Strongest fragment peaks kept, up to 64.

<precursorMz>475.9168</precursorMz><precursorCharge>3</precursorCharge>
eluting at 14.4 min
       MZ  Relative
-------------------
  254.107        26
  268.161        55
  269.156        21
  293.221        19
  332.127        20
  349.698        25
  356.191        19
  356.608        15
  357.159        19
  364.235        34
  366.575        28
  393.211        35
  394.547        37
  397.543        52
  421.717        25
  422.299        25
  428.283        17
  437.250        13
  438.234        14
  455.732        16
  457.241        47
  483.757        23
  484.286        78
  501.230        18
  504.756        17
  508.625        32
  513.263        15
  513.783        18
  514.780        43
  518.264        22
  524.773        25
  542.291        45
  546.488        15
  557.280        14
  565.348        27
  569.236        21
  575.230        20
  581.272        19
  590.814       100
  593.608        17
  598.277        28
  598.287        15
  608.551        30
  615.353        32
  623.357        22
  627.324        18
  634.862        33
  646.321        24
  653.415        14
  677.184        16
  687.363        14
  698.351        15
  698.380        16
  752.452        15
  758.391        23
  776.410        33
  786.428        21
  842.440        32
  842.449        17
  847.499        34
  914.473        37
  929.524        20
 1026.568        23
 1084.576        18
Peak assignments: y2 +LH (269.156), y3 +S (356.191), y4 +K (484.286), y6 +DV (698.380), y6²⁺ (349.698), y7²⁺ +S (393.211), y8 +G (842.440), y8²⁺ (421.717), y9²⁺ +A (457.241), y10 +I (1026.568), y10²⁺ (513.783), y11²⁺ +G (542.291), y12²⁺ +P (590.814), b6 (513.263), y5-H2O (565.348), b14-NH3²⁺ (627.324), int VKSL (428.283)
Peptide call: SSAPGIAGSDVKSLH, very high, 99%
Molecular formula: C60H100N18O22
Monoisotopic mass: 1424.7260 Da
Precursor error: +1.8 ppm
Explained intensity: 33%
Bond coverage: 10 of 14
Protein: Ribosome-releasing factor 2, mitochondrial (Gfm2, Q8R2Q4)
Neutral mass: 1424.729 Da
Order taken from the database: S1-A3, D10-V11, L14-H15

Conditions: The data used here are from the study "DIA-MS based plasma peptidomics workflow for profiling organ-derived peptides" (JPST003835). Organism(s): Mus musculus. Conditions of this sample: material: kidney; extract: endogenous peptide extract. There was no protease digestion in this experiment. The data come from timsTOF HT.